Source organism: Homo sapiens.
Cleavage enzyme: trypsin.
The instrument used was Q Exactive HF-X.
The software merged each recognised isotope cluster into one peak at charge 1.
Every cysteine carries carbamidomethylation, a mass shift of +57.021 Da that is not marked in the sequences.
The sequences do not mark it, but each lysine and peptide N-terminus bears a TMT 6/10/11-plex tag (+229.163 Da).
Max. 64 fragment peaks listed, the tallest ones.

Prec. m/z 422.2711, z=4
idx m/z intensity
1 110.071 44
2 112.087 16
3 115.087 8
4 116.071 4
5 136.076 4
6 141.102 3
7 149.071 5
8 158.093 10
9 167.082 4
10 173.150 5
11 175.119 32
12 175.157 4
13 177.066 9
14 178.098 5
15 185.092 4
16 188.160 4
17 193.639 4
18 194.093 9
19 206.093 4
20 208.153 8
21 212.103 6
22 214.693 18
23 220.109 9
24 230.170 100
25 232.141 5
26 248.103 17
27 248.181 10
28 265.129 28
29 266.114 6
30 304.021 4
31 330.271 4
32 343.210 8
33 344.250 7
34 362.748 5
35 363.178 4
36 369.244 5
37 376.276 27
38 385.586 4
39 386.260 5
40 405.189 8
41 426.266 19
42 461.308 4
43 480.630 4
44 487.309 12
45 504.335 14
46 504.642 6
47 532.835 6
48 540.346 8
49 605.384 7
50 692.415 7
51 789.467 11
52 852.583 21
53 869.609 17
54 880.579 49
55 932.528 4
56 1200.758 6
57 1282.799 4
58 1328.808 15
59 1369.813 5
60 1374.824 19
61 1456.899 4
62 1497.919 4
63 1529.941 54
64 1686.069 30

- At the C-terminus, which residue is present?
  The residue is lysine (K).

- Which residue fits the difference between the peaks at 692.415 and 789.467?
  Difference 97.052, in line with proline (P) (residue mass 97.053).

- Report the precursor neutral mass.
  The expression (m/z − 1.00728) × 4 evaluates to 1685.055 Da.

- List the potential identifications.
  RGPKPSTQK (99%)

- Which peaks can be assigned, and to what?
  376.276: y1
504.335: y2
605.384: y3
692.415: y4
789.467: y5
193.639: b1++
540.346: b3
487.309: y2-NH3
1282.799: y8-H2O
426.266: b2-NH3
880.579: b4-NH3
532.835: b6-NH3++
1686.069: precursor
112.087: imm R-NH3
230.170: whole tag

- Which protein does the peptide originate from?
  SWI/SNF-related matrix-associated actin-dependent regulator of chromatin subfamily A member 5 (SMARCA5, O60264), residues 1026 to 1034.

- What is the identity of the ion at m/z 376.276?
  The identity of the m/z 376.276 peak is y1: the last residue (K), charge 1+.

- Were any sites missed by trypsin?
  Missed cleavage count: 1; located after R1.

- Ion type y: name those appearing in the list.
  y1, y2, y3, y4 and y5.